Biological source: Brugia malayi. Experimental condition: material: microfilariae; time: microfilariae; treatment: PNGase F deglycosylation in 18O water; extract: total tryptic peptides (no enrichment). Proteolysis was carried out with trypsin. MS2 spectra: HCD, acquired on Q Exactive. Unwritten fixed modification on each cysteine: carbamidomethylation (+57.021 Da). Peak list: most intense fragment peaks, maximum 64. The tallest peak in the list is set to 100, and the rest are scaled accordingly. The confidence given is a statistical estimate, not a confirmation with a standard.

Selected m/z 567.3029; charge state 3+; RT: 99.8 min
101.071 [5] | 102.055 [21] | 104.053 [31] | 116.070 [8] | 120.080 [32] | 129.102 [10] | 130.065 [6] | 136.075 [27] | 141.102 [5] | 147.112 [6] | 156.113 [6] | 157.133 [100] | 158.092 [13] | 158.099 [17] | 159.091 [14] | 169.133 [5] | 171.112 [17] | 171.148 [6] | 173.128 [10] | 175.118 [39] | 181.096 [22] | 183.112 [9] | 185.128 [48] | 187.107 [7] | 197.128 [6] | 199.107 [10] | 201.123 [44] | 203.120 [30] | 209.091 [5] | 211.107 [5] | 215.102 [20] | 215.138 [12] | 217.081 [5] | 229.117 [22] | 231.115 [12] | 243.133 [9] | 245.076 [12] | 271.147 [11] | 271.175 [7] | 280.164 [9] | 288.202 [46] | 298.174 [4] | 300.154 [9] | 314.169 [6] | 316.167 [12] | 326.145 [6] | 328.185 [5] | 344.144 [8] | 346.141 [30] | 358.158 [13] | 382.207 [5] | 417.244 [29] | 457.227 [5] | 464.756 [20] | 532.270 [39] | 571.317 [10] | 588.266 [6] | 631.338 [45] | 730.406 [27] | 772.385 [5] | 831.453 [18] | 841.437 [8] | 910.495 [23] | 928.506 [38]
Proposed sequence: AIMVDLEPTVVDEIR (high, 99%)
Modified residues: none
Formula: C74H126N18O25S
Theoretical neutral mass: 1698.8862 Da
Precursor error: +0.4 ppm
Bonds covered: 10 of 14
From protein: Tubulin alpha chain (Bm2748, A0A4E9EU60)
Protein positions: 64-78
Species: Brugia malayi
Order taken from the database: A1-I2, V4-E7
Assignments: imm(E) = 102.055, imm(M) = 104.053, a2 = 157.133, y1-NH3 = 158.092, internal-PT-CO = 171.112, internal-TV-CO = 173.128, y1 = 175.118, internal-PT-H2O = 181.096, internal-TV-H2O = 183.112, b2 = 185.128, internal-VD-CO = 187.107, internal-PT = 199.107, internal-TV = 201.123, internal-MV-CO = 203.120, internal-VD = 215.102, internal-LE-CO = 215.138, internal-DE-CO = 217.081, internal-DL = 229.117, internal-MV = 231.115, internal-LE = 243.133, internal-DE = 245.076, y2-NH3 = 271.175, internal-PTV-H2O = 280.164, y2 = 288.202, internal-PTV = 298.174, internal-VVD = 314.169, b3 = 316.167, internal-VDL = 328.185, internal-VDE = 344.144, internal-MVD = 346.141, internal-DLE = 358.158, y3 = 417.244, internal-VDLE = 457.227, y8 2+ = 464.756, y4 = 532.270, y5 = 631.338, y6 = 730.406, b7 = 772.385, y7 = 831.453, y8-H2O = 910.495, y8 = 928.506